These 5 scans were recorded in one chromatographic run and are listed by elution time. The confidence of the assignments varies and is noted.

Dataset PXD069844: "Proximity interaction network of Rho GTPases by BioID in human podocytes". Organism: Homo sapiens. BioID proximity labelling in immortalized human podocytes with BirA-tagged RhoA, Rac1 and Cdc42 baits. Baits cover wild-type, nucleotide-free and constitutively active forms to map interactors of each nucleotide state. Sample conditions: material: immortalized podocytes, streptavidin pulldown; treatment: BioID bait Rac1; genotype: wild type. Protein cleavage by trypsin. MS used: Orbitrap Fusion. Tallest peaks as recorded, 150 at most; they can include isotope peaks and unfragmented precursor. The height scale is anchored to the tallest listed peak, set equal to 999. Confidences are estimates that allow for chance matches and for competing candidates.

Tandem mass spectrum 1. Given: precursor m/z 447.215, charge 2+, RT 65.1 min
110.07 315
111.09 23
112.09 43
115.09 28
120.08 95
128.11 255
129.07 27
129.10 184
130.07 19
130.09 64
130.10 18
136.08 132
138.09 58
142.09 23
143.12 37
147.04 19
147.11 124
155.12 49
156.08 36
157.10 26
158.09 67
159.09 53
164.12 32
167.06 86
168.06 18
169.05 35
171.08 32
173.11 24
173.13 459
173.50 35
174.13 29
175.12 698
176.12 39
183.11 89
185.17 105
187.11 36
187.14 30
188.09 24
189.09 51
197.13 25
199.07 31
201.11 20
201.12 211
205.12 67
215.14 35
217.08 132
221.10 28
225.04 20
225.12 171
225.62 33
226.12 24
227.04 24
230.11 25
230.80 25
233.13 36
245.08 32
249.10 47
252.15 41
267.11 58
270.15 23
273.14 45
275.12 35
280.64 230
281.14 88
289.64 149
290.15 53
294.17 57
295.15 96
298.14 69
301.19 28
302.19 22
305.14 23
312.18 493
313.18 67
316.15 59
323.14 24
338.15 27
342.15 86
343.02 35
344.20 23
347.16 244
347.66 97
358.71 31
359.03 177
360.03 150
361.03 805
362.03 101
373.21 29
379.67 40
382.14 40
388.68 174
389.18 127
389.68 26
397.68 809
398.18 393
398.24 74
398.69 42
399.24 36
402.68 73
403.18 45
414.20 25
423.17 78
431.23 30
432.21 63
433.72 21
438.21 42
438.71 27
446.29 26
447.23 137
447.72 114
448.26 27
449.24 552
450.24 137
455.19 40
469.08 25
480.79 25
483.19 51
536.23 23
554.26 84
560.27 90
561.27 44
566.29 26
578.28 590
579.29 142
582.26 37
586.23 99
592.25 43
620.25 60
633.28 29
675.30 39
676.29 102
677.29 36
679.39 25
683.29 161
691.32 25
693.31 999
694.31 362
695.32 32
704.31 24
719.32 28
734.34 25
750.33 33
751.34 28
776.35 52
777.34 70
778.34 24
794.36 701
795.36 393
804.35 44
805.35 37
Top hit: VTDEHHR
Certainty: confident, 99%
Calculated monoisotopic mass: 892.4151 Da
Explained intensity: 65%
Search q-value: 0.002
Specificity: one end was not made by the enzyme
Fragment matches:
110.07	H immonium
112.09	R-NH3 immonium
158.09	y1-NH3
173.13	a2
174.13	a2 13C
175.12	y1
176.12	y1 13C
183.11	b2-H2O
189.09	internal TD-CO
199.07	internal TD-H2O
201.12	b2
217.08	internal TD
245.08	internal DE
249.10	internal EH-H2O
267.11	internal EH
275.12	internal HH
280.64	y4-H2O++
281.14	y4-H2O++ 13C
289.64	y4++
290.15	y4++ 13C
294.17	y2-H2O
295.15	y2-NH3
298.14	b3-H2O
312.18	y2
313.18	y2 13C
316.15	b3
338.15	y5-H2O++
347.16	y5++
347.66	y5++ 13C
382.14	internal DEH
388.68	y6-H2O++
389.18	y6-H2O++ 13C
389.68	y6-H2O++ 13C2
397.68	y6++
398.18	y6++ 13C
398.69	y6++ 13C2
431.23	y3-H2O
432.21	y3-NH3
438.21	precursor-H2O++
438.71	precursor-H2O++ 13C
449.24	y3
450.24	y3 13C
483.19	internal TDEH
554.26	a5
560.27	y4-H2O
578.28	y4
579.29	y4 13C
582.26	b5
675.30	y5-H2O
676.29	y5-NH3
677.29	y5-NH3 13C
691.32	a6
693.31	y5
694.31	y5 13C
695.32	y5 13C2
719.32	b6
776.35	y6-H2O
794.36	y6
795.36	y6 13C

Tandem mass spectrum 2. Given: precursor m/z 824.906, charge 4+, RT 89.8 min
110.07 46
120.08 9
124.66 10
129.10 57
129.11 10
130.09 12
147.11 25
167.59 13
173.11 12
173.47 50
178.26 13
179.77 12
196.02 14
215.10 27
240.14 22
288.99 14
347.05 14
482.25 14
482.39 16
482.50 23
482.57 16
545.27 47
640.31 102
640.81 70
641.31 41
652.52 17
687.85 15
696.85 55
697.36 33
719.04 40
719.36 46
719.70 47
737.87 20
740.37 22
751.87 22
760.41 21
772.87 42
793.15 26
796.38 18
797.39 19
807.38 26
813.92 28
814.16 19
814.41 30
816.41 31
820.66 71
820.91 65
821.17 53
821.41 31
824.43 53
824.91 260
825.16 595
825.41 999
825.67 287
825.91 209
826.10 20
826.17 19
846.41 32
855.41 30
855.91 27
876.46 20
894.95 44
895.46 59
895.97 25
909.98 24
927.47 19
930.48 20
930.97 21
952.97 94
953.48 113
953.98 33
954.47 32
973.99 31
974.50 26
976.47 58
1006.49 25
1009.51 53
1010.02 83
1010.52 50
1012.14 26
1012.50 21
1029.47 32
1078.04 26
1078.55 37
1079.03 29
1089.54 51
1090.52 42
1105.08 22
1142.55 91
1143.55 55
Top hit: unassigned

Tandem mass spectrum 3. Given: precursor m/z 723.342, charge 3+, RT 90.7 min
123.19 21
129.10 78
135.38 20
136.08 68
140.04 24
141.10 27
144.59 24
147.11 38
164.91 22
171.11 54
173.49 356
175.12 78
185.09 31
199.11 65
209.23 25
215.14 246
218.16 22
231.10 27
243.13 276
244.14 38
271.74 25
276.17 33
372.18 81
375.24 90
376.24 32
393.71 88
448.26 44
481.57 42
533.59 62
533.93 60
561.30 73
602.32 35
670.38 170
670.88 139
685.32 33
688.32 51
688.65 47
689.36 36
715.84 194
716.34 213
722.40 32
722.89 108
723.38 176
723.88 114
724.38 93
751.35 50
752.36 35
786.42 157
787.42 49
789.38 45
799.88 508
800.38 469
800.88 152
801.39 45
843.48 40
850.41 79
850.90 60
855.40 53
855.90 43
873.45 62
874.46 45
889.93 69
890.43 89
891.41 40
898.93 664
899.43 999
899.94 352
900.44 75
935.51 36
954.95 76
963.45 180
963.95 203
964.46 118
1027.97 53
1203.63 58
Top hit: not identified

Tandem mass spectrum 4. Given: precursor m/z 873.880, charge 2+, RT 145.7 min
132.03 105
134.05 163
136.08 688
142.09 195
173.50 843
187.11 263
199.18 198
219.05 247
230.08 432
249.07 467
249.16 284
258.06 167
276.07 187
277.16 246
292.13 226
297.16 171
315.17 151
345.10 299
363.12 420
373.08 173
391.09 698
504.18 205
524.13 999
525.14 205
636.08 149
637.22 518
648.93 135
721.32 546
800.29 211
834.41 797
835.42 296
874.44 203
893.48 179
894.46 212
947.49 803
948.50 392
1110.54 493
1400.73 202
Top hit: GDYQK(cm)ALLYLC(cm)GGDD
Certainty: likely, 65%
Fragment matches:
134.05	y1
136.08	Y immonium
219.05	internal C(cm)G
230.08	internal GGD
249.07	y2
249.16	internal LY-CO
276.07	internal C(cm)GG
277.16	internal LY
292.13	internal YQ
315.17	internal QK(cm)
345.10	y4-H2O
363.12	y4
391.09	internal C(cm)GGD
524.13	y5
525.14	y5 13C
637.22	y6
721.32	b6
800.29	y7
834.41	b7
835.42	b7 13C
947.49	b8
948.50	b8 13C
1110.54	b9

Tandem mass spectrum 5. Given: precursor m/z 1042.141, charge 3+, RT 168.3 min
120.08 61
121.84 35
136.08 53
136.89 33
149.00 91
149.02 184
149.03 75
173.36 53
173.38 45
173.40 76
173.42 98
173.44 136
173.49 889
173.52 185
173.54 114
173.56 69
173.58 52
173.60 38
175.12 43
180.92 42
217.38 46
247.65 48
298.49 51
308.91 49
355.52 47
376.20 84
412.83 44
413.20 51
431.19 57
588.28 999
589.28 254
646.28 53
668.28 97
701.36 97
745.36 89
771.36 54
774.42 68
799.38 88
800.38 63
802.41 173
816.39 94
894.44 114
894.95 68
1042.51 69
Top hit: LC(cm)YFTLPFGESQVAIC(cm)DGNFTIPDNSR picked at isotope +1
Certainty: possible, 60%
Fragment matches:
120.08	F immonium
136.08	Y immonium
175.12	y1
376.20	y3
431.19	internal PFGE
588.28	y5
589.28	y5 13C
646.28	internal PFGESQ
668.28	b5-H2O
701.36	y6
799.38	b6
800.38	b6 13C
802.41	y7